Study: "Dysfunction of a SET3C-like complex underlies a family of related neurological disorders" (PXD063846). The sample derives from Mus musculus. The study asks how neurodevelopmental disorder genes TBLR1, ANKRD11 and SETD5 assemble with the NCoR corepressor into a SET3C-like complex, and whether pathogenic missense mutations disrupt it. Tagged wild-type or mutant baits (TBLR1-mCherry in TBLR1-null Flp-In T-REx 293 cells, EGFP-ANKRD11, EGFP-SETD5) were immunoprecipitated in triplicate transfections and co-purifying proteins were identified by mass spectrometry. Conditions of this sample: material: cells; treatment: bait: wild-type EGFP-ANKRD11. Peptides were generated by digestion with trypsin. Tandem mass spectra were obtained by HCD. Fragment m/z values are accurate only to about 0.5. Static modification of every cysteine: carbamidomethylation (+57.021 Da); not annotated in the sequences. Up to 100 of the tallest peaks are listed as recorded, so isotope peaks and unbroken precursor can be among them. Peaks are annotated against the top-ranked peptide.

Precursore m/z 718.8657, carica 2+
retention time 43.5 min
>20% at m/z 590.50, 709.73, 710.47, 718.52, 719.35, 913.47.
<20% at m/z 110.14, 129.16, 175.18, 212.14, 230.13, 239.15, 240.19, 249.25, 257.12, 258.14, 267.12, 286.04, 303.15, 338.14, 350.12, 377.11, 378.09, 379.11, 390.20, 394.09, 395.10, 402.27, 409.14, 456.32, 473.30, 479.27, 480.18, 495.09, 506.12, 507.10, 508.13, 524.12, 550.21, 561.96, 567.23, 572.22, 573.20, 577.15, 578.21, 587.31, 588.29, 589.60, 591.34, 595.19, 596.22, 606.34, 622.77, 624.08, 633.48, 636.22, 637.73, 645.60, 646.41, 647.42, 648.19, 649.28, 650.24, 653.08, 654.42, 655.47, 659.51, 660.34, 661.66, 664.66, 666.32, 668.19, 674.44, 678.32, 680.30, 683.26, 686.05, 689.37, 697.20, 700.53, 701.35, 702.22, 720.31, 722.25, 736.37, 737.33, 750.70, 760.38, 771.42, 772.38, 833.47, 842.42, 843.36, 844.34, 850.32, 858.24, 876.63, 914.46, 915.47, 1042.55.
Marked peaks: 110.14: Imm-H, 175.18: y1+, 230.13: a2+, 240.19: b2-H2O+, 303.15: y2+, 377.11: b3-H2O+, 378.09: b3-NH3+, 379.11: b3-NH3+ M+1, 395.10: b3+, 402.27: y3+, 473.30: y4+, 506.12: b4-H2O+, 507.10: b4-NH3+, 508.13: b4-NH3+ M+1, 524.12: b4+, 577.15: b5-H2O+, 578.21: b5-NH3+, 587.31: y5+, 588.29: y5+ M+1, 590.50: y11++, 595.19: b5+, 648.19: b6-H2O+, 649.28: b6-NH3+, 650.24: b6-NH3+ M+1, 666.32: b6+, 683.26: y6-NH3+, 700.53: y6+, 709.73: precursor-H2O++, 737.33: b7+, 771.42: y7+, 772.38: y7+ M+1, 842.42: y8+, 843.36: y8+ M+1, 913.47: y9+, 914.46: y9+ M+1
Suggested sequence: QQ(deam)HEAAALNAVQR
Conf.: 0.70
Next best: Q(deam)QHEAAALNAVQR, 0.20
Neutral mass: 1435.717 Da